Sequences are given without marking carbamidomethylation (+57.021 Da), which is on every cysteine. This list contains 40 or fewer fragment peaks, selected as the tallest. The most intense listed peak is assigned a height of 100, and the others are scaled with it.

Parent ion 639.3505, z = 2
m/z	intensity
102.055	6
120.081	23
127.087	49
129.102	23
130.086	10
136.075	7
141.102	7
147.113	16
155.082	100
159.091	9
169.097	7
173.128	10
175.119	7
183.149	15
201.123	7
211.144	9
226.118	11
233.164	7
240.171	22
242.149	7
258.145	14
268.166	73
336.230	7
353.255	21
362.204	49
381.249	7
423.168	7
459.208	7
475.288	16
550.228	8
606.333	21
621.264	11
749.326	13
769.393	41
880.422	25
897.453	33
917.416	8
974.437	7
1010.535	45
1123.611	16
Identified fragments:
147.113 y1+
362.204 y3+
475.288 y4+
606.333 y5+
769.393 y6+
897.453 y7+
1010.535 y8+
1123.611 y9+
155.082 b2+
268.166 b3+
381.249 b4+
129.102 y1-H2O+
130.086 y1-NH3+
258.145 y2-NH3+
880.422 y7-NH3+
127.087 a2+
240.171 a3+
353.255 a4+
173.128 internal-IS-CO
183.149 internal-PL-CO
201.123 internal-IS
211.144 internal-PL
242.149 internal-LQ
423.168 internal-QYM
136.075 Imm-Y
Sequence: GPLLQYMISQK, almost certain
Mods: none; Calculated monoisotopic mass: 1276.6849 Da; Mass error: +1.2 ppm; Bond coverage: 8 of 10; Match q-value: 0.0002; Residues whose order the peaks leave open: G1-P2, S9-Q10

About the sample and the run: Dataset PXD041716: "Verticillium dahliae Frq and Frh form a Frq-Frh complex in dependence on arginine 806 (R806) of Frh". Source species: Verticillium dahliae JR2. Conditions of this sample: strain: JR2; material: mycelium; medium: simulated xylem medium; time: 2 days; extract: GFP pull-down eluate. The protein sample was treated with trypsin for digestion. Instrument of acquisition: Q Exactive HF. The software merged each recognised isotope cluster into one peak at charge 1.